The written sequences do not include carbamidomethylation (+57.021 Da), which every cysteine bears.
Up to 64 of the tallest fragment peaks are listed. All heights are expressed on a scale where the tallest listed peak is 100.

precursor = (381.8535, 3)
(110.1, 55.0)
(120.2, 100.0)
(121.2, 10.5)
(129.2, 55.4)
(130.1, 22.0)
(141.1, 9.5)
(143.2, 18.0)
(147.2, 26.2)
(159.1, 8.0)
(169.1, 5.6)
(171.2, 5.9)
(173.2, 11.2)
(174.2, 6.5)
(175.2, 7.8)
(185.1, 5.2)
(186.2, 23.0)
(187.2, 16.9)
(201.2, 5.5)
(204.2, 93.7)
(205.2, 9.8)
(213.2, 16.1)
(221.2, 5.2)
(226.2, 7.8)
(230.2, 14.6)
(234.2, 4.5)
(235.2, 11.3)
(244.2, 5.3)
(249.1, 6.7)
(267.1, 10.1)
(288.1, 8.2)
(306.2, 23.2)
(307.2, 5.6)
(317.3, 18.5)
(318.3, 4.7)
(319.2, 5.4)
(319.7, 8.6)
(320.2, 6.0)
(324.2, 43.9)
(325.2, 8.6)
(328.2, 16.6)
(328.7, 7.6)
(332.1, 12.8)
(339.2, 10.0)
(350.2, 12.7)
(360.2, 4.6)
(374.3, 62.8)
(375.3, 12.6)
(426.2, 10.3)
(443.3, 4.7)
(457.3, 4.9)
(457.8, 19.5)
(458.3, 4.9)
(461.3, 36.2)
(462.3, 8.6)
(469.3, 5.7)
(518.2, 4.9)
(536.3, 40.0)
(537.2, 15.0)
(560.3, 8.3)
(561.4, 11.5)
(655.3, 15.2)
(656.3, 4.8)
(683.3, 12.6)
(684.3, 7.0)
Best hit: GEHPDFSGLGK 99%
Modifications: none; Molecular formula: C50H74N14O17; Precursor error: +2.6 ppm; Share of listed intensity explained: 61%; Backbone bonds with an ion: 7 of 10; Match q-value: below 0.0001
Matched peaks: 110.1 (immonium H) | 120.2 (immonium F) | 129.2 (y1-H2O) | 147.2 (y1) | 169.1 (b2-H2O) | 186.2 (y2-H2O) | 204.2 (y2) | 306.2 (b3-H2O) | 317.3 (y3) | 324.2 (b3) | 374.3 (y4) | 375.3 (y4 isotope) | 443.3 (y5-H2O) | 461.3 (y5) | 462.3 (y5 isotope) | 518.2 (b5-H2O) | 536.3 (b5) | 537.2 (b5 isotope) | 683.3 (b6) | 684.3 (b6 isotope)

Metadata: The specimen is from Nitrosopumilus maritimus SCM1. Experimental condition: strain: SCM1; material: whole cells; medium: trace metal clean medium with 1 mM ammonia. The peptides result from digestion with trypsin. Spectrometer: Orbitrap Fusion. Fragment m/z values are accurate only to about 0.5.